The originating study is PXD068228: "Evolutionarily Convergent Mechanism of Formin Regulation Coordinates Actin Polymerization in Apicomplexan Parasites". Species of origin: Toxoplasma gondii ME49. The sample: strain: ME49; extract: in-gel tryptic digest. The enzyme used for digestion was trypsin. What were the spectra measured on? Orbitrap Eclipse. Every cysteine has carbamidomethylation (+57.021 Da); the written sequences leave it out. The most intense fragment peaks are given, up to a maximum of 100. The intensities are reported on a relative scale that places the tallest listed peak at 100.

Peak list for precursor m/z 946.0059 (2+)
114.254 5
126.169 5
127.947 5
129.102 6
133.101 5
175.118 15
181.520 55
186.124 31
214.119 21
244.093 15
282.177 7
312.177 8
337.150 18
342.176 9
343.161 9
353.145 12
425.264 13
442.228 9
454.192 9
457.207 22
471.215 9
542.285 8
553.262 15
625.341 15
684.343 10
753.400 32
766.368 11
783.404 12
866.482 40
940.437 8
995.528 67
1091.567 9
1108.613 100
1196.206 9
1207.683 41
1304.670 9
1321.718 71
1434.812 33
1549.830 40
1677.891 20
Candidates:
1. NVQDLNVLEIQAELHR (confidence 99%)
Modified residues: none | Calculated mass: 1889.9959 Da | Error: +0.7 ppm | Intensity explained: 80% | Protein: Dihydrolipoamide acetyltransferase component of pyruvate dehydrogenase complex (TGME49_319920, A0A125YJJ9) | Residues: 541-556 | Taxon: Toxoplasma gondii | Stretches of unproven order: N1-V2, A12-E13
Identified fragments: 1108.613 -> y9; 1321.718 -> y11; 995.528 -> y8; 1207.683 -> y10; 1549.830 -> y13; 866.482 -> y7; 1434.812 -> y12; 753.400 -> y6; 186.124 -> a2; 457.207 -> b4; 214.119 -> b2; 1677.891 -> y14; 175.118 -> y1; 625.341 -> y5; 553.262 -> b5-NH3; 244.093 -> int QD; 425.264 -> y3; 783.404 -> b7; 766.368 -> b7-NH3; 684.343 -> b6; 1091.567 -> y9-NH3; 343.161 -> int VQD; 342.176 -> b3; 442.228 -> int DLNV; 312.177 -> y2